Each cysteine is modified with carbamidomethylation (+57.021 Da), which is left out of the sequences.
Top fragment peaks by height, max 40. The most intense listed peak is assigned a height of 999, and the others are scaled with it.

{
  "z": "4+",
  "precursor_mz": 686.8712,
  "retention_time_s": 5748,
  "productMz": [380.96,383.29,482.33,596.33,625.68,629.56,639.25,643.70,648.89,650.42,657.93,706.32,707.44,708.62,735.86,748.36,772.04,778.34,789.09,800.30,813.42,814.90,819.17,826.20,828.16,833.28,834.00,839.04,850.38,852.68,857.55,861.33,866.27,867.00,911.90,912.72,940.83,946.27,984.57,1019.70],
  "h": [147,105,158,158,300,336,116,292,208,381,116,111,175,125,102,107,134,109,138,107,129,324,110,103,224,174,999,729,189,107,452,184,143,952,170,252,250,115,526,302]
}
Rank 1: (+42.01)-ALRVPKASGPQLFREGYRIMQGVE
Assignment confidence: 90%
Modifications: acetylation on the N-terminus
Elemental formula: C122H198N36O34S
Monoisotopic mass: 2743.4592 Da
Precursor error: -1.3 ppm
Intensity explained: 18%
Cleavages seen: 8 of 23
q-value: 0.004
Source protein: Probable T-complex protein 1 subunit theta (cct8, P78921)
Location: 2-25
Measured neutral mass: 2743.456 Da
Matched peaks:
b3 383.29
b4 482.33
b6 707.44
b20^3+ 772.04
b7 778.34
b21^3+ 814.90
y15^2+ 911.90
y16^2+ 940.83
y18^2+ or b10 1019.70

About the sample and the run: Derived from Schizosaccharomyces pombe OY26. Conditions of this sample: strain: oy26; material: whole cell lysate; extract: in-gel digest with AspN. Cleavage enzyme: Asp-N. Measured on LTQ Orbitrap Elite (CID). The fragment scans are low resolution (about ±0.5 m/z).